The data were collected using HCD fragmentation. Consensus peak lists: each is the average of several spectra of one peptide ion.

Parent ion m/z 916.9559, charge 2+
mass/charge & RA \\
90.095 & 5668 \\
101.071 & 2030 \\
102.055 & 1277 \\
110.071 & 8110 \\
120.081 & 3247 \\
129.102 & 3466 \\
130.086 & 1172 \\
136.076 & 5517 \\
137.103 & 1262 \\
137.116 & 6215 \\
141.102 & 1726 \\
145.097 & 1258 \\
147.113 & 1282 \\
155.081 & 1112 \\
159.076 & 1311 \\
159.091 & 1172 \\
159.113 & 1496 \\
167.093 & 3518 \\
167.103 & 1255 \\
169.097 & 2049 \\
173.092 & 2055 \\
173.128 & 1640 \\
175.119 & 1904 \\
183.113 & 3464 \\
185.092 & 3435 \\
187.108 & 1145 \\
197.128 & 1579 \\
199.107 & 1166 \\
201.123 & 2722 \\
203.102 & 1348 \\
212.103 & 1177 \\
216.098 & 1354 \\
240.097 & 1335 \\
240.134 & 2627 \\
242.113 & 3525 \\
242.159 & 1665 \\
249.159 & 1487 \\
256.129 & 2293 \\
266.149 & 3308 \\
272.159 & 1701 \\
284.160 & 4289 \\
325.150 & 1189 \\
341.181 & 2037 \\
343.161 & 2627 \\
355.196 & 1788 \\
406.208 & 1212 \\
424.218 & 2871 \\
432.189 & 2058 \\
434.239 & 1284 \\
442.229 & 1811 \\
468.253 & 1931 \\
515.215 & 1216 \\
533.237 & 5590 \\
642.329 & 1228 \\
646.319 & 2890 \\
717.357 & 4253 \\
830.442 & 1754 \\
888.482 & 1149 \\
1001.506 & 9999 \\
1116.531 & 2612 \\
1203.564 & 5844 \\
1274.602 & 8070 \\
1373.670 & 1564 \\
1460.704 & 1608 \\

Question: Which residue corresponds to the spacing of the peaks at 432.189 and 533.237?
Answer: The gap is 101.048, which matches threonine (T), residue mass 101.048.

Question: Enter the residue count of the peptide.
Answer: It contains 18 residues.

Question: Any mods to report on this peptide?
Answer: Yes. Present: carbamidomethylation on C16 and a heavy SILAC label on R18.

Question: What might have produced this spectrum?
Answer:
- VTTASVASDGNLAITC[+57.0215]SR[+10.0083] (99%)

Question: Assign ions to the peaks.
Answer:
y9	1001.506
y12	1274.602
y11	1203.564
y4	533.237
b3-H2O	284.160
b2-H2O	183.113
y5	646.319
b2	201.123
y3	432.189
b5-H2O	442.229
b4-H2O	355.196
y7	830.442
y2	272.159
a2	173.128
y14	1460.704
y13	1373.670

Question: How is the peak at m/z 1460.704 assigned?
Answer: The annotation at m/z 1460.704 is y14, which stands for the last 14 residues (SVASDGNLAITCSR), charge 1+.